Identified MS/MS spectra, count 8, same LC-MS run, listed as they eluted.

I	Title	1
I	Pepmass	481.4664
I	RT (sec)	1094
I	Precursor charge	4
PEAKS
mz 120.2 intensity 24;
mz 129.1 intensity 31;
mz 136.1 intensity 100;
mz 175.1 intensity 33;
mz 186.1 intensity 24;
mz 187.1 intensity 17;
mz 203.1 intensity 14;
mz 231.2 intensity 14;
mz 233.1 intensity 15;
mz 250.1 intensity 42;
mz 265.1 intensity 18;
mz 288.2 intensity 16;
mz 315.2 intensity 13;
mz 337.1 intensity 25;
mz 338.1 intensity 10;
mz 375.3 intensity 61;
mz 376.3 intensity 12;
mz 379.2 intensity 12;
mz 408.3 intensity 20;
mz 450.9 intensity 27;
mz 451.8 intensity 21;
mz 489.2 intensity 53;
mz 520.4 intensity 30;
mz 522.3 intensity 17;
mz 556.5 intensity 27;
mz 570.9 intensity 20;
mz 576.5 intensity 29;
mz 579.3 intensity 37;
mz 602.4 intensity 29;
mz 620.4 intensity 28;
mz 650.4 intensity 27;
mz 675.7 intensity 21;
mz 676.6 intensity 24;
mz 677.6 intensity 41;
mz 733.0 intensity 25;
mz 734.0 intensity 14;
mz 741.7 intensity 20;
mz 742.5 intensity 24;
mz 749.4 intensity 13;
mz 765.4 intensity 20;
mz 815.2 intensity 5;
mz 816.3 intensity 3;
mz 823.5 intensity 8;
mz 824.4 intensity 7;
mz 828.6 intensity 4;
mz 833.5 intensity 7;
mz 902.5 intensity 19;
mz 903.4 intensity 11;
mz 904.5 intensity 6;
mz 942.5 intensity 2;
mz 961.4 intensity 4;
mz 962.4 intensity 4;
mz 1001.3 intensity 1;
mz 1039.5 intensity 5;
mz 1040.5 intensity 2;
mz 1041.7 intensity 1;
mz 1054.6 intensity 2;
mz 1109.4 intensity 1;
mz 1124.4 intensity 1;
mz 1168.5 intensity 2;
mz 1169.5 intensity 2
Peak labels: 175.1 y(1); 288.2 y(2); 375.3 y(3); 522.3 y(4); 579.3 y(5); 650.4 y(6); 765.4 y(7); 902.5 y(8); 1039.5 y(9); 520.4 y(9)++; 1168.5 y(10); 620.4 y(11)++; 677.6 y(12)++; 741.7 y(13)++; 823.5 y(14)++; 733.0 y(13)-H2O++; 570.9 b(9)-H2O++; 250.1 a(2); 136.1 Imm-Y; 376.3 y(3) 13C; 903.4 y(8) 13C; 1040.5 y(9) 13C; 1169.5 y(10) 13C
Leading candidate: NYYENAEHHDAGFSIR
Estimated probability: 99%
Intensity explained: 50%
Bonds covered: 14 of 15

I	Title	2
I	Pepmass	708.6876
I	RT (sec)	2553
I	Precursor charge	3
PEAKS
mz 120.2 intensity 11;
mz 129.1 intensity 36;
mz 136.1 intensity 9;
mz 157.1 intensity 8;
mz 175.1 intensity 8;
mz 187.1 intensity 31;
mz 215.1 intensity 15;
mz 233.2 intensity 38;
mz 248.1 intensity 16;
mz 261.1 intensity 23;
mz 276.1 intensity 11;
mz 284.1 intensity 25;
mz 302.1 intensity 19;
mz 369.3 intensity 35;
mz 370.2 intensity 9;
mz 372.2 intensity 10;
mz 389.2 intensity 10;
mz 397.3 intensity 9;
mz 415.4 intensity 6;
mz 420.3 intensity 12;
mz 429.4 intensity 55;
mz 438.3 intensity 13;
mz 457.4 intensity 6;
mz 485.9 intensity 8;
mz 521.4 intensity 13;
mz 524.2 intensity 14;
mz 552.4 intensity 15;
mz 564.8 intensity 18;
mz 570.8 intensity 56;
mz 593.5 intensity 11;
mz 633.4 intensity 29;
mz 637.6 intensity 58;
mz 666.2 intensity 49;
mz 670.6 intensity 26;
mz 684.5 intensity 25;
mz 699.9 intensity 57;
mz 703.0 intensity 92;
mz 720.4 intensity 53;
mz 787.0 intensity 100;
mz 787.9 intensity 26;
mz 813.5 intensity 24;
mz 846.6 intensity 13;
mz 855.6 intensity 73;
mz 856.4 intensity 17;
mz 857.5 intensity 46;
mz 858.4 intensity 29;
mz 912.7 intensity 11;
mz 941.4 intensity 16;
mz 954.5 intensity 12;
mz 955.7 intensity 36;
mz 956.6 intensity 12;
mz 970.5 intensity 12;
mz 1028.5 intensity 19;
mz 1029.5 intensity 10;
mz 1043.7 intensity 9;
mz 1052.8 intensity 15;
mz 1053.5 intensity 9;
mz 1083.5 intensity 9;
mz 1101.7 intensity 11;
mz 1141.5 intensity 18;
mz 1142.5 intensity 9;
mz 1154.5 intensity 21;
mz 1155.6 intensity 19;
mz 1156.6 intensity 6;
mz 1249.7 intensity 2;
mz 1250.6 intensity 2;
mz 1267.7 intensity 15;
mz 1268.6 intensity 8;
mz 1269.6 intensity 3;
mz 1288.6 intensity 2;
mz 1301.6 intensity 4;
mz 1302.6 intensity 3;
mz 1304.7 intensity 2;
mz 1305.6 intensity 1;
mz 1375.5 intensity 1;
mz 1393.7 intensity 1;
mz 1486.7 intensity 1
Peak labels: 276.1 y(2); 633.4 y(6); 720.4 y(7); 857.5 y(8); 429.4 y(8)++; 970.5 y(9); 485.9 y(9)++; 521.4 y(10)++; 1301.6 y(12); 787.0 y(15)++; 855.6 y(16)++; 570.8 y(16)+++; 955.7 y(18)++; 637.6 y(18)+++; 670.6 y(19)+++; 215.1 b(2); 302.1 b(3); 552.4 b(5); 954.5 b(9); 1083.5 b(10); 1154.5 b(11); 1267.7 b(12); 129.1 y(1)-H2O; 284.1 b(3)-H2O; 397.3 b(4)-H2O; 1249.7 b(12)-H2O; 187.1 a(2); 858.4 y(8) 13C; 1155.6 b(11) 13C; 1268.6 b(12) 13C; 1302.6 y(12) 13C
Leading candidate: DVSLHSALMEAIHSSGGREK
Estimated probability: 99%
Intensity explained: 54%
Bonds covered: 13 of 19

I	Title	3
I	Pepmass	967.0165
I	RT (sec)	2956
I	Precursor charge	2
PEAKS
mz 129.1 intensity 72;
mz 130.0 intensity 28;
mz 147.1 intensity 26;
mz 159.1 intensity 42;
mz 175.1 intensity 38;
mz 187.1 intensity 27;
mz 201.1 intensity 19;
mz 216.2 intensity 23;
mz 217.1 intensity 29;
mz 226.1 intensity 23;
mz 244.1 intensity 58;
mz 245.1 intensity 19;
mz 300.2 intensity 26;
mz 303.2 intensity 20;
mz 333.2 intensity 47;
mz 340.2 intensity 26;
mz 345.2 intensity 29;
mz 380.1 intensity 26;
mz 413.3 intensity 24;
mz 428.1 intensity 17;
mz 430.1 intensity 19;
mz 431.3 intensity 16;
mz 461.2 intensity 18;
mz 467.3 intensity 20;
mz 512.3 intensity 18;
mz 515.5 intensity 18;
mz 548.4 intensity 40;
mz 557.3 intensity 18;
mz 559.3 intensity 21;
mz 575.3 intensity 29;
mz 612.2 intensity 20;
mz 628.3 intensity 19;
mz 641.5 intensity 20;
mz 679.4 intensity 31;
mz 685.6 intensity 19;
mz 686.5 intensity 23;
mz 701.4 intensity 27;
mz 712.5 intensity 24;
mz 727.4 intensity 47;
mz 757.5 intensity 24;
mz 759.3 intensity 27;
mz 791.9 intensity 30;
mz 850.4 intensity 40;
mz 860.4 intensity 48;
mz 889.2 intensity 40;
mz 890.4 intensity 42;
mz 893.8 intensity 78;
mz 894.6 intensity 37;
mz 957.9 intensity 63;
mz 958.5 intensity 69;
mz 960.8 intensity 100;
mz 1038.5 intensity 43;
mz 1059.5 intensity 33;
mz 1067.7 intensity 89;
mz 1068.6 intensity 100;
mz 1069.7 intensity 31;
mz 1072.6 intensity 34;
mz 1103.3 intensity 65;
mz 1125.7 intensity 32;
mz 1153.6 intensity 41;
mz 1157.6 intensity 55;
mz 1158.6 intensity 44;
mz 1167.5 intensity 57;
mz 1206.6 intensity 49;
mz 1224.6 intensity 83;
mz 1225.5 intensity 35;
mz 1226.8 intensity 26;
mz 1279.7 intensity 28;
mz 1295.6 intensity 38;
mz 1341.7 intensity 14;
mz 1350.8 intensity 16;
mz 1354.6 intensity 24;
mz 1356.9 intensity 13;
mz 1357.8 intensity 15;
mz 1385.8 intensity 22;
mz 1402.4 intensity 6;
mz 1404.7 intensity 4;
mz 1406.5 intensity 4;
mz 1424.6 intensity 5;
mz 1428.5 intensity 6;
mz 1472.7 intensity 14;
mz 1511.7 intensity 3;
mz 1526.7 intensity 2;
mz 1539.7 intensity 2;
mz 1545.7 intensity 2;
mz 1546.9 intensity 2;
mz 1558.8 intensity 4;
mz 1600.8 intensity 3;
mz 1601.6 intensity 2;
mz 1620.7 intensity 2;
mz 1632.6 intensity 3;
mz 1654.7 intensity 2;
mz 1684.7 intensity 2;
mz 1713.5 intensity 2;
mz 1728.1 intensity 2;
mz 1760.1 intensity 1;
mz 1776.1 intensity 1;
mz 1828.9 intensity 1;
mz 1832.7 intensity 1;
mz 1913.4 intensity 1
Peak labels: 147.1 y(1); 333.2 y(3); 461.2 y(4); 548.4 y(5); 679.4 y(6); 1206.6 y(11); 727.4 b(6); 1153.6 b(10); 1385.8 b(12); 1472.7 b(13); 1600.8 b(14); 129.1 y(1)-H2O; 1357.8 a(12); 957.9 prec-H2O++; 159.1 Imm-W
Leading candidate: VIRGWDEALLTMSKGEK
Estimated probability: 99%
Intensity explained: 19%
Bonds covered: 7 of 16

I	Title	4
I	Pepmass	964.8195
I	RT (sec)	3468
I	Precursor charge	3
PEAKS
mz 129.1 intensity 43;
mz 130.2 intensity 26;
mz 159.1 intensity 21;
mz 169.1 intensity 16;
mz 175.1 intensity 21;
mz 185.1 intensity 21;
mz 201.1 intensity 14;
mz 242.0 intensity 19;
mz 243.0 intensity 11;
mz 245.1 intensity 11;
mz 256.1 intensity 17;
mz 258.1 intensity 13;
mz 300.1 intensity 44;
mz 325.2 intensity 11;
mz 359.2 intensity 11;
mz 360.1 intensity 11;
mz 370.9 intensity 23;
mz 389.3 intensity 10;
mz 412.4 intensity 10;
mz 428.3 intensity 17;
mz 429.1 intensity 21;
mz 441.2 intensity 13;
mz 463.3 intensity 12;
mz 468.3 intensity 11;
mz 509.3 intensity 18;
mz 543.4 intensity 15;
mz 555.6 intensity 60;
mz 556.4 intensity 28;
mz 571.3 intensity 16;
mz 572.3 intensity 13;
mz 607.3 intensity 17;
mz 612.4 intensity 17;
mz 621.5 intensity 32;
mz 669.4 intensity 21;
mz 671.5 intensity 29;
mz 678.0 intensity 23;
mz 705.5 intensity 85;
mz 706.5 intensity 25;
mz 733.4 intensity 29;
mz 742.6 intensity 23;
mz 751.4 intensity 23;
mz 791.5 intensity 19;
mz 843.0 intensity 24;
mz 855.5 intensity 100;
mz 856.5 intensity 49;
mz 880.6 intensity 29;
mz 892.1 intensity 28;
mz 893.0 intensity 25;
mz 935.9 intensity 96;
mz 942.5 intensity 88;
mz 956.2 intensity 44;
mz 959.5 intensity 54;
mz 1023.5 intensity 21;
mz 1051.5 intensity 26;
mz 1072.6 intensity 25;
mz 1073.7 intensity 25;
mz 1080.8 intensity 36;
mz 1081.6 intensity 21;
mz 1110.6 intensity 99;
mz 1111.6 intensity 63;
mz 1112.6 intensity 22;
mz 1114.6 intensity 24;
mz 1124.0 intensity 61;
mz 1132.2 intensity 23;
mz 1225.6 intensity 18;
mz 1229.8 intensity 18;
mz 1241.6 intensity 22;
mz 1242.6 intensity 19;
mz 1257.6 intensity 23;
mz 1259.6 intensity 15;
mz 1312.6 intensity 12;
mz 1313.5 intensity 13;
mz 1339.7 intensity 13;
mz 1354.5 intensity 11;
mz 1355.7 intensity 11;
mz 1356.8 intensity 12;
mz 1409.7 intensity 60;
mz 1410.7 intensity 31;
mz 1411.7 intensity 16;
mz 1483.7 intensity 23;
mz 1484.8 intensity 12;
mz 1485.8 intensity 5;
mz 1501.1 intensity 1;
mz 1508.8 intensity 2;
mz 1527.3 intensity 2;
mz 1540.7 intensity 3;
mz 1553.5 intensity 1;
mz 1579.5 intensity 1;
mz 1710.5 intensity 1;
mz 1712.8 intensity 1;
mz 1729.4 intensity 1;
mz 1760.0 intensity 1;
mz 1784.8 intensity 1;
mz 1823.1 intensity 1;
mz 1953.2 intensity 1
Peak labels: 175.1 y(1); 359.2 y(3); 671.5 y(6); 855.5 y(8); 428.3 y(8)++; 942.5 y(9); 1110.6 y(11); 1225.6 y(12); 1312.6 y(13); 1409.7 y(14); 705.5 y(14)++; 1080.8 y(20)++; 1124.0 y(21)++; 733.4 b(7); 1241.6 b(11); 621.5 b(11)++; 678.0 b(12)++; 1483.7 b(13); 742.6 b(13)++; 892.1 b(16)++; 412.4 b(4)-H2O; 159.1 Imm-W; 856.5 y(8) 13C; 1242.6 b(11) 13C; 1410.7 y(14) 13C; 1484.8 b(13) 13C
Leading candidate: LKSTTDSPPWQLEPSDPASPSPSQALR
Estimated probability: 99%
Intensity explained: 43%
Bonds covered: 13 of 26

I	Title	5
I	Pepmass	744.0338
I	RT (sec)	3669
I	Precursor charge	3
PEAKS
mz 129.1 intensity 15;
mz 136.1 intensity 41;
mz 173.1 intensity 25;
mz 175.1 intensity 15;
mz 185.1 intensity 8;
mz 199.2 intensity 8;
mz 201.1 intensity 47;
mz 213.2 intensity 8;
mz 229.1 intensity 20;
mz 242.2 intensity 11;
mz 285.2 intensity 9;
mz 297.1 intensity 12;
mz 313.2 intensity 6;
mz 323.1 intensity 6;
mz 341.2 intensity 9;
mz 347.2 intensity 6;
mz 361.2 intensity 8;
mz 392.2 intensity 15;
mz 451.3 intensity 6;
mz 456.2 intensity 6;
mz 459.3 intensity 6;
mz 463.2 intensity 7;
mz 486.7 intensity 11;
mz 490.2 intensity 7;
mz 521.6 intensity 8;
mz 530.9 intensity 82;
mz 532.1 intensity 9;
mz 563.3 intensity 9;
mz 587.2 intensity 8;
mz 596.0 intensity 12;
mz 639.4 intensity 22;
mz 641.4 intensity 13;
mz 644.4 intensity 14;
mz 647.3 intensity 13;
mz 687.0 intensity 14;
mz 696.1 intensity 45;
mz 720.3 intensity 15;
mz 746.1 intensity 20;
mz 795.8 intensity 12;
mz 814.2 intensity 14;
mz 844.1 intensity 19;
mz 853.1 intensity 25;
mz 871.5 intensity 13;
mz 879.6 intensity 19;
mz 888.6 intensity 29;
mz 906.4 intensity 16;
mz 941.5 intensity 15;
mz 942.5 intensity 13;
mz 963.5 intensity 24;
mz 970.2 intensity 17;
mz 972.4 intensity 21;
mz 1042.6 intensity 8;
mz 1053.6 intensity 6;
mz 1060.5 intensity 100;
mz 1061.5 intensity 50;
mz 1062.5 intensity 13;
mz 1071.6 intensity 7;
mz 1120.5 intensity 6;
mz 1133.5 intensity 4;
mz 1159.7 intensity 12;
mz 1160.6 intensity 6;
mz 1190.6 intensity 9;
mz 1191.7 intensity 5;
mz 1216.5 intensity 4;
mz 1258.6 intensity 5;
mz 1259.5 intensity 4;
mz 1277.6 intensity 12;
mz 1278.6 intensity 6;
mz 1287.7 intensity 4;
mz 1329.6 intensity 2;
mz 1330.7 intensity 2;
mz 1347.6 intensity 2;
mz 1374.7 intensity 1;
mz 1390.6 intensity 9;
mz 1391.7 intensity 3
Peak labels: 175.1 y(1); 361.2 y(3); 490.2 y(4); 720.3 y(6); 906.4 y(8); 963.5 y(9); 1060.5 y(10); 530.9 y(10)++; 1159.7 y(11); 1258.6 y(12); 1329.6 y(13); 201.1 b(2); 451.3 b(9)++; 1071.6 b(11); 1042.6 y(10)-H2O; 1053.6 b(11)-H2O; 173.1 a(2); 347.2 a(4); 972.4 b(10) or y(19)++; 1061.5 y(10) 13C; 1160.6 y(11) 13C; 1259.5 y(12) 13C; 1330.7 y(13) 13C
Leading candidate: SISSSNPDLAVVPGSVDDEVSR
Estimated probability: 99%
Intensity explained: 43%
Bonds covered: 11 of 21

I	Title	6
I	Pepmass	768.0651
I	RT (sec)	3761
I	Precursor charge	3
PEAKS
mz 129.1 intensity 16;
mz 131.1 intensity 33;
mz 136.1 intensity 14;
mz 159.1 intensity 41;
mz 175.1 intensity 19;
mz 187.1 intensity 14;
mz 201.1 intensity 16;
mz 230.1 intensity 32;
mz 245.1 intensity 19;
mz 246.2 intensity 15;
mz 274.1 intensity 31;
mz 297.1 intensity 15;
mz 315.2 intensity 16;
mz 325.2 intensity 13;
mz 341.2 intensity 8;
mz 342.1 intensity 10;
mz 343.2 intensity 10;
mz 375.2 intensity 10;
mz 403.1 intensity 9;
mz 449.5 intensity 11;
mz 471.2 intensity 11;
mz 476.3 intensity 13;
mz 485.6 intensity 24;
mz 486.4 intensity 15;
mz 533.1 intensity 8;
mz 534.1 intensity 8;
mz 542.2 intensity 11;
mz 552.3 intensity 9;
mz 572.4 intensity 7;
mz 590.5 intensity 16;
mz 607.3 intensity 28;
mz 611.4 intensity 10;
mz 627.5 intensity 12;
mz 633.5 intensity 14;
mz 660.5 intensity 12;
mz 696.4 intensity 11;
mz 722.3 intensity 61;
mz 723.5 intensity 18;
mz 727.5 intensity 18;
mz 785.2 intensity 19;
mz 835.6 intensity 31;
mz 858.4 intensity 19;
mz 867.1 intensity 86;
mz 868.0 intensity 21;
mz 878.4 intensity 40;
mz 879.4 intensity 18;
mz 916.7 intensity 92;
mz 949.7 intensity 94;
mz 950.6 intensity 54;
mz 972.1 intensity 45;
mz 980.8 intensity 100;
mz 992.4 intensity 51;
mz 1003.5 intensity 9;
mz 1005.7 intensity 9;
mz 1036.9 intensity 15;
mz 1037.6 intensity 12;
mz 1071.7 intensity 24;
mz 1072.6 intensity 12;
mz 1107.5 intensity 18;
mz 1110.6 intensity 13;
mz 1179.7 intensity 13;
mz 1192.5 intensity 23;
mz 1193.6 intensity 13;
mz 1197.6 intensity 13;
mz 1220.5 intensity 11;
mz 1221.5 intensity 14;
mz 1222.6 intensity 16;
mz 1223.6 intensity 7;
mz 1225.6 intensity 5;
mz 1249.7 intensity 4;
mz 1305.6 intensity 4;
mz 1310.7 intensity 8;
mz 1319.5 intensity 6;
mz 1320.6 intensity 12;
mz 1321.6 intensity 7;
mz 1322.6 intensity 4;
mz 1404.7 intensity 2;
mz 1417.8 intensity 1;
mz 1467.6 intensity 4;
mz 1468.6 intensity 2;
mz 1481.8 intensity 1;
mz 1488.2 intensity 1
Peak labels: 175.1 y(1); 246.2 y(2); 375.2 y(3); 476.3 y(4); 607.3 y(5); 722.3 y(6); 878.4 y(8); 992.4 y(9); 1192.5 y(11); 1305.6 y(12); 1404.7 y(13); 867.1 y(16)++; 916.7 y(17)++; 611.4 y(17)+++; 980.8 y(18)++; 1036.9 y(19)++; 129.1 b(2); 230.1 b(3); 343.2 b(4); 471.2 b(5); 627.5 b(7); 1110.6 b(11); 1197.6 b(12); 1310.7 b(13); 1481.8 b(15); 325.2 b(4)-H2O; 552.3 b(6)-H2O; 1179.7 b(12)-H2O; 590.5 b(12)-H2O++; 723.5 y(6) 13C; 879.4 y(8) 13C; 1193.6 y(11) 13C
Leading candidate: AGTLQVGDRVLSINGVDMTEAR
Estimated probability: 99%
Intensity explained: 49%
Bonds covered: 19 of 21

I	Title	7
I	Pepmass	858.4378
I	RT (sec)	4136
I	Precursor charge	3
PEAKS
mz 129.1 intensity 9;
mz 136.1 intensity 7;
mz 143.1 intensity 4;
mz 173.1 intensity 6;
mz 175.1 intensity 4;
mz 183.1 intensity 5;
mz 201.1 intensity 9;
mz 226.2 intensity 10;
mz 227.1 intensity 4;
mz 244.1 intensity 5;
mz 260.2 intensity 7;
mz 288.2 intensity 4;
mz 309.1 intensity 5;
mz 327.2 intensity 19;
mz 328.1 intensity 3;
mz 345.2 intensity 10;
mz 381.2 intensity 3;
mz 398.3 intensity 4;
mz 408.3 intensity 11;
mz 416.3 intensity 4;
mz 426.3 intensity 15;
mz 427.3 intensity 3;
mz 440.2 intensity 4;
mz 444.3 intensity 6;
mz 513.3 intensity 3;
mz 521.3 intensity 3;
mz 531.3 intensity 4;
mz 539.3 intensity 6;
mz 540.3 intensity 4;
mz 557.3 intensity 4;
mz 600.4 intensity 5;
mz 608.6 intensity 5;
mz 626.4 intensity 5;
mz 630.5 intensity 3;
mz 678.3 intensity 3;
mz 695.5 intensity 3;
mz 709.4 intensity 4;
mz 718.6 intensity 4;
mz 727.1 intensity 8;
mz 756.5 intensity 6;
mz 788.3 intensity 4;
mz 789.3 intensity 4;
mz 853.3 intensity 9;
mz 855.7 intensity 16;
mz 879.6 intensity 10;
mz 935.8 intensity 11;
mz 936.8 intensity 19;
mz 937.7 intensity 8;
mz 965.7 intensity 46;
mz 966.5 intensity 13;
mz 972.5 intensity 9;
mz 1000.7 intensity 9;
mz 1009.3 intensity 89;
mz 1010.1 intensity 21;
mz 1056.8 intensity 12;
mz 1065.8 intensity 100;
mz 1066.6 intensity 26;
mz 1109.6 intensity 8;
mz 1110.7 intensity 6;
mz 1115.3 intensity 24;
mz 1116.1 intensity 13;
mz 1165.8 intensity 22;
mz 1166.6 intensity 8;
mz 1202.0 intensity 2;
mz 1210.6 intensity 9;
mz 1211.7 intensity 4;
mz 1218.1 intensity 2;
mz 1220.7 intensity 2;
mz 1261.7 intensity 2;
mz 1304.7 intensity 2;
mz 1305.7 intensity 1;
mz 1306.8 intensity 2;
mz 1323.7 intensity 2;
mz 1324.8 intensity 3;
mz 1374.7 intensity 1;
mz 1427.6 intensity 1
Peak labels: 260.2 y(2); 600.4 y(5); 756.5 y(6); 972.5 y(8); 1109.6 y(9); 1210.6 y(10); 1323.7 y(11); 727.1 y(12)++; 855.7 y(15)++; 936.8 y(16)++; 965.7 y(17)++; 1009.3 y(18)++; 1065.8 y(19)++; 1115.3 y(20)++; 1165.8 y(21)++; 244.1 b(3); 345.2 b(4); 444.3 b(5); 557.3 b(6); 853.3 b(17)++; 129.1 y(1)-H2O; 1056.8 y(19)-H2O++; 226.2 b(3)-H2O; 327.2 b(4)-H2O; 426.3 b(5)-H2O; 539.3 b(6)-H2O; 416.3 a(5); 136.1 Imm-Y; 427.3 b(5)-H2O 13C; 1110.7 y(9) 13C; 1211.7 y(10) 13C
Leading candidate: GSVTVLSGYAADEITHCIRPQDIK
Estimated probability: 99%
Intensity explained: 66%
Bonds covered: 16 of 23

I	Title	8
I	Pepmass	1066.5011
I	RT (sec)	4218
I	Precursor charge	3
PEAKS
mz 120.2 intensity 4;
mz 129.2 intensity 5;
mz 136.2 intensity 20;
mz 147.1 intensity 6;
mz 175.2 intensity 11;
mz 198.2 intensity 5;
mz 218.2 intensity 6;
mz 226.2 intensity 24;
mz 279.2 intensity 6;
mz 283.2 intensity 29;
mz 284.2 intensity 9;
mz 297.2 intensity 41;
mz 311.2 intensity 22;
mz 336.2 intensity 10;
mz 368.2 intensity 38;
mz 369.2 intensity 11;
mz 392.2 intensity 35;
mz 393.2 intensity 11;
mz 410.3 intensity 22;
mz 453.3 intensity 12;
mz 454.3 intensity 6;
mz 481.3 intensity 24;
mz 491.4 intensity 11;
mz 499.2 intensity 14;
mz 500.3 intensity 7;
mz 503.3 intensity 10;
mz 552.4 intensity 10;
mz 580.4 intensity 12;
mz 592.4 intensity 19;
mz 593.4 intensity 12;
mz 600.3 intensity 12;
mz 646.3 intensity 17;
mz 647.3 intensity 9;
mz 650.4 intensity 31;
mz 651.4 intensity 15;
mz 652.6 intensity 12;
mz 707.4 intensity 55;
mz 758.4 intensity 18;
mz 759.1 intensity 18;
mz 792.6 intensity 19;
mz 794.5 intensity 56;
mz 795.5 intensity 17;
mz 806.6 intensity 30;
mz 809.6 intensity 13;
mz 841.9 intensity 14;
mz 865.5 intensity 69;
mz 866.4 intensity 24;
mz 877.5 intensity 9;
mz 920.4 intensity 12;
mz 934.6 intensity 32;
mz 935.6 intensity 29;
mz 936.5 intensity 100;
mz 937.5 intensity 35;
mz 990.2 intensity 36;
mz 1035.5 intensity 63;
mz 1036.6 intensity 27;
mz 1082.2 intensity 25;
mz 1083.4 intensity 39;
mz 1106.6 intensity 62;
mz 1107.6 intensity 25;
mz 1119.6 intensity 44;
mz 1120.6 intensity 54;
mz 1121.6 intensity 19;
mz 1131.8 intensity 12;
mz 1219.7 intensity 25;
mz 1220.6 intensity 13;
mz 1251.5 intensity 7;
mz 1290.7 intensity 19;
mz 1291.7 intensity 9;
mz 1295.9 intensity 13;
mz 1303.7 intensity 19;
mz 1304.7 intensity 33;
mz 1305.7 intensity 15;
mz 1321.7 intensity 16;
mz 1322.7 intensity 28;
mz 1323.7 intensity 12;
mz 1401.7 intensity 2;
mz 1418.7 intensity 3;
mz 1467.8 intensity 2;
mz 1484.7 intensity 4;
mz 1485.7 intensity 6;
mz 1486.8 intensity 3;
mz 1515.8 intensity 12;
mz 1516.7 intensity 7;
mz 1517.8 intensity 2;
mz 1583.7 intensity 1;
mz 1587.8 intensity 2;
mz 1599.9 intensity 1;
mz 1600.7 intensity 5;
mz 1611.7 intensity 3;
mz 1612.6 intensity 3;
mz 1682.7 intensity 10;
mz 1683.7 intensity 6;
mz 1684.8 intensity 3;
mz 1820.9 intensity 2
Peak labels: 175.2 y(1); 650.4 y(6); 707.4 y(7); 794.5 y(8); 865.5 y(9); 936.5 y(10); 1035.5 y(11); 1106.6 y(12); 1219.7 y(13); 1290.7 y(14); 1418.7 y(15); 1515.8 y(16); 758.4 y(16)++; 920.4 b(7); 1083.4 b(8); 1251.5 b(10); 1611.7 b(14); 806.6 b(14)++; 1682.7 b(15); 841.9 b(15)++; 990.2 b(18)++; 1082.2 b(20)++; 1131.8 b(21)++; 1484.7 a(13); 392.2 y(3)-NH3 or b(6)++; 136.2 Imm-Y; 651.4 y(6) 13C; 795.5 y(8) 13C; 866.4 y(9) 13C; 937.5 y(10) 13C; 1036.6 y(11) 13C; 1107.6 y(12) 13C; 1220.6 y(13) 13C; 1291.7 y(14) 13C; 1612.6 b(14) 13C; 1683.7 b(15) 13C
Leading candidate: FCQEFQHYPAM(+15.99)GGVAPQALAVAASGPGSSFR
Estimated probability: 99%
Intensity explained: 53%
Bonds covered: 16 of 30

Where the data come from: The sample under study is from Mus musculus. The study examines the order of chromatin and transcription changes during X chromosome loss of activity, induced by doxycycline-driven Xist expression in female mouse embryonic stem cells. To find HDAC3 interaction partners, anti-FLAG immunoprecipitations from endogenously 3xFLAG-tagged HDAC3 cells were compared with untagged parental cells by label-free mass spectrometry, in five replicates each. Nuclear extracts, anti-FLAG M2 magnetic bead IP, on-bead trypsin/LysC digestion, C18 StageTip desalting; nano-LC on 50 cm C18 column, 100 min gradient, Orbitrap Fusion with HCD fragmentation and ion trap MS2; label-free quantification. Protease used: trypsin. Precursors were fragmented using HCD; instrument: Orbitrap Fusion. Expect fragment mass errors of up to 0.5 m/z.